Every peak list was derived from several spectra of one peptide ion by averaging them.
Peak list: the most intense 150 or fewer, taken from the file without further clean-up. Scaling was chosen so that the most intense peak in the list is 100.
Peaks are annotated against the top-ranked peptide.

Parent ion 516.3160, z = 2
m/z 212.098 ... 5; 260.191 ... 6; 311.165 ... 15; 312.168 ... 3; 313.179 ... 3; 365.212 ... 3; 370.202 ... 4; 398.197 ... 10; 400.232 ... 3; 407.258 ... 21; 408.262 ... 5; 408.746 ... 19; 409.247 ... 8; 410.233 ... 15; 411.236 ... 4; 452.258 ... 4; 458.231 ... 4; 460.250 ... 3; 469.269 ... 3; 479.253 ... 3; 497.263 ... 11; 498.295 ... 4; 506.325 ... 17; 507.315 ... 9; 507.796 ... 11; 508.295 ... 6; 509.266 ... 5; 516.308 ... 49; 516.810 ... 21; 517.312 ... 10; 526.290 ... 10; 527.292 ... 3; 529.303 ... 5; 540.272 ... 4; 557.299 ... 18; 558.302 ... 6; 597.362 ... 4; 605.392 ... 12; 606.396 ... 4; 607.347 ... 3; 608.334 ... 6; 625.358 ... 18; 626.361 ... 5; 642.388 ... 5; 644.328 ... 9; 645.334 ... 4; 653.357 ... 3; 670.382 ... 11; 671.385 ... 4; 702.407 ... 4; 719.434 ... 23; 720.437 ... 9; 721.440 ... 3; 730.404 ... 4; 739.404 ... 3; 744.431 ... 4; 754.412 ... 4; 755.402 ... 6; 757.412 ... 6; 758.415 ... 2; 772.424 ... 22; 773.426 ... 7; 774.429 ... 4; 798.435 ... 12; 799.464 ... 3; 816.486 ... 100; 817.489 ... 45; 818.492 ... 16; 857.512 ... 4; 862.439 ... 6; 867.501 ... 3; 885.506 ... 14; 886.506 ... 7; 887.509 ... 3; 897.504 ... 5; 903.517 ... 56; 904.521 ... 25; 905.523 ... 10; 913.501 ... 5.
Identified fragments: 260.191 (y2 +LK), 407.258 (y3 +F), 506.325 (y4 +V), 605.392 (y5 +V), 719.434 (y6 +N), 816.486 (y7 +P), 408.746 (y7++), 903.517 (y8 +S), 452.258 (y8++), 313.179 (b3 +KSP), 526.290 (b5 +NV), 625.358 (b6 +V), 772.424 (b7 +F), 885.506 (b8 +L), 702.407 (y6-NH3), 799.464 (y7-NH3), 400.232 (y7-NH3++), 509.266 (b5-NH3), 607.347 (b6-H2O), 608.334 (b6-NH3), 754.412 (b7-H2O), 755.402 (b7-NH3), 867.501 (b8-H2O), 498.295 (a5), 597.362 (a6), 744.431 (a7), 857.512 (a8), 507.796 (prec-NH3++), 516.308 (prec++), 212.098 (PN internal), 311.165 (PNV internal), 398.197 (SPNV internal), 410.233 (PNVV internal), 460.250 (NVVF internal), 557.299 (PNVVF internal), 670.382 (PNVVFL internal), 312.168 (PNV internal isotope), 408.262 (y3 isotope), 409.247 (y7++ isotope), 411.236 (PNVV internal isotope), 508.295 (prec-NH3++ isotope), 516.810 (prec++ isotope), 517.312 (prec++ 2nd isotope), 527.292 (b5 isotope), 558.302 (PNVVF internal isotope), 606.396 (y5 isotope), 626.361 (b6 isotope), 671.385 (PNVVFL internal isotope), 720.437 (y6 isotope), 721.440 (y6 2nd isotope), 773.426 (b7 isotope), 774.429 (b7 2nd isotope), 817.489 (y7 isotope), 818.492 (y7 2nd isotope), 886.506 (b8 isotope), 887.509 (b8 2nd isotope), 904.521 (y8 isotope), 905.523 (y8 2nd isotope)
Putative peptide: KSPNVVFLK
Reliability: 0.99
Could also be: none in contention
Cleavages seen: 8 of 8; Order not fixed by the main ion series: none

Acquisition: The sample originates from Zea mays. Precursor fragmentation: CID.